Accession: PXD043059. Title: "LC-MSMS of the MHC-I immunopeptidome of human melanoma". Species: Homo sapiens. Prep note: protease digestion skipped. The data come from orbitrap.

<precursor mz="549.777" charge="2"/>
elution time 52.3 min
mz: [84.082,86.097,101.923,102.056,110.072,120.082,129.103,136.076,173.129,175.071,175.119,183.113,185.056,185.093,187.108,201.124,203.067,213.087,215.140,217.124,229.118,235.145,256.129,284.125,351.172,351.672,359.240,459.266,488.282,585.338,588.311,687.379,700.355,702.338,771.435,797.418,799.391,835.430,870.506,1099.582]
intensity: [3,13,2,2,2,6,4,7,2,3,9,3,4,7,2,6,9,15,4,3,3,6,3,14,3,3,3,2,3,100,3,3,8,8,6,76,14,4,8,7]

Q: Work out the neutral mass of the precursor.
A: The expression (m/z − 1.00728) × 2 evaluates to 1097.539 Da.

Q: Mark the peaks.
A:
ion	m/z
y1 +R	175.12
y3 +AL	359.24
y4 +E	488.28
y5 +P	585.34
y6 +D	700.36
y7 +P	797.42
b2 +DS	203.07
b2-H2O	185.06
b3-H2O	284.13
a2	175.07
internal-PD-CO	185.09
internal-SV	187.11
internal-PD	213.09
imm. L/I	86.10
imm. E	102.06

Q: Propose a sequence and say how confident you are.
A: DSVPDPEALR
Match confidence: very high
Competing matches: none

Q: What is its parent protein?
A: Ribosomal RNA-processing protein 7 homolog A (RRP7A, Q9Y3A4), residues 161 to 170.